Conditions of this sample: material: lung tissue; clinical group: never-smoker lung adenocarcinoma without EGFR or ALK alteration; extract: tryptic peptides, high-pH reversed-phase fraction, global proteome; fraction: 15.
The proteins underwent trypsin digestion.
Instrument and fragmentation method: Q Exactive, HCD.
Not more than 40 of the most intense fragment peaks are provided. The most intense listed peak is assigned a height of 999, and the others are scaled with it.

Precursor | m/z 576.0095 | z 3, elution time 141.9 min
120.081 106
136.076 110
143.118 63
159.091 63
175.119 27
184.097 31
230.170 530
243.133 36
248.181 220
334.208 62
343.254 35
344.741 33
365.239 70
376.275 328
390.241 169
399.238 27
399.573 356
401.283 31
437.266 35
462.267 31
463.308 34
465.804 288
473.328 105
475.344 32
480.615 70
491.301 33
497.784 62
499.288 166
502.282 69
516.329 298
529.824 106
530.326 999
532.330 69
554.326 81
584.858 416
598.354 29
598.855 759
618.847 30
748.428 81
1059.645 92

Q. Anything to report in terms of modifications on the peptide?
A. Affirmative: a TMT 6/10/11-plex tag on the N-terminus and a TMT 6/10/11-plex tag on K2.

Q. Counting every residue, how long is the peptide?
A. Length: 11 residues.

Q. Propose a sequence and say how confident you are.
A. [TMT6plex]-TK[TMT6plex]LEEHLEGIV - 0.99

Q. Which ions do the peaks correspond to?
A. b2^2 344.741, b3^2 401.283, b4^2 465.804, b5 1059.645, b6^2 598.855, b9^2 748.428, cleaved tag 230.170

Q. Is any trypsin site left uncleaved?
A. 1 in total, after K2.

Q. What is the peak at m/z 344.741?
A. m/z 344.741 is identified as b2^2, representing the first 2 residues (TK), charge 2+.

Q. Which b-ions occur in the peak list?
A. b2, b3, b4, b5, b6 and b9.